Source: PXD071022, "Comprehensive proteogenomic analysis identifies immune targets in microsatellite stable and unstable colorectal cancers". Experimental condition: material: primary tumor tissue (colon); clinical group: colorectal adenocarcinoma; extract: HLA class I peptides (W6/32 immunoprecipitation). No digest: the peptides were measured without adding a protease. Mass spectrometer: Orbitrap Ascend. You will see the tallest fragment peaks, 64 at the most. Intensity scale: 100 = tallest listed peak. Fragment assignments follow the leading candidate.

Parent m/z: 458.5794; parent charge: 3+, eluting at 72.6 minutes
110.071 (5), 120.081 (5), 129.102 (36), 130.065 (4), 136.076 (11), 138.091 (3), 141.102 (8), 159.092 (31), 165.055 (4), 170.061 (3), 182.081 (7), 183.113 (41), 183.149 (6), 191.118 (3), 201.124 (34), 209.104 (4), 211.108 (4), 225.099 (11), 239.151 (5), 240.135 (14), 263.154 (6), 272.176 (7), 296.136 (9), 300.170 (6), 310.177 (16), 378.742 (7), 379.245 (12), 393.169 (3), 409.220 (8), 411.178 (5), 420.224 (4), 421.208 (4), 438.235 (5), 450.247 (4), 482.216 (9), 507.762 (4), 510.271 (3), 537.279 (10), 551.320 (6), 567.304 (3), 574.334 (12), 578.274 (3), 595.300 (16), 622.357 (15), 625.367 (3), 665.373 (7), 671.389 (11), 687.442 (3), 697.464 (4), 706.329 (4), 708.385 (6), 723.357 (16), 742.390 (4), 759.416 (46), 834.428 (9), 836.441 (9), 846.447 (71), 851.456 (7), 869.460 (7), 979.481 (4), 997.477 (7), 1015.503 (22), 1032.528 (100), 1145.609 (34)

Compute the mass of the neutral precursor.
In daltons, 1372.716, from (m/z − 1.00728) × 3.

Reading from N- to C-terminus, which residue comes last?
Tyrosine, symbol Y.

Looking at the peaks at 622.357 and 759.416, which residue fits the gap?
The spacing of 137.059 matches histidine (H), whose residue mass is 137.059.

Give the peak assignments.
182.081 -> y1 +Y | 310.177 -> y2 +K | 438.235 -> y3 +Q | 551.320 -> y4 +I | 622.357 -> y5 +A | 759.416 -> y6 +H | 846.447 -> y7 +S | 1032.528 -> y8 +W | 1145.609 -> y9 +I | 420.224 -> y3-H2O | 421.208 -> y3-NH3 | 742.390 -> y6-NH3 | 1015.503 -> y8-NH3 | 507.762 -> y8-H2O^2 | 211.108 -> b2-H2O | 510.271 -> b4-H2O | 201.124 -> a2 | 209.104 -> int HA | 225.099 -> int SH | 272.176 -> int IW-CO | 296.136 -> int SHA | 300.170 -> int IW | 393.169 -> int WSH-H2O | 409.220 -> int SHAI | 411.178 -> int WSH | 450.247 -> int HAIQ | 482.216 -> int WSHA | 110.071 -> H immonium | 136.076 -> Y immonium | 159.092 -> W immonium

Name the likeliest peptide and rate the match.
EVIWSHAIQKY (confidence 99%)

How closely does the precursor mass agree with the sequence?
The computed m/z is 458.5786; the error is therefore +1.8 ppm.

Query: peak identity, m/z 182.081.
That peak, m/z 182.081, is y1: the last residue (Y), charge 1+.

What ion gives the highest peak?
That peak, m/z 1032.528, is y8: the last 8 residues (WSHAIQKY), charge 1+.

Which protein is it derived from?
Actin-related protein 8 (ACTR8, Q9H981), residues 209 to 219.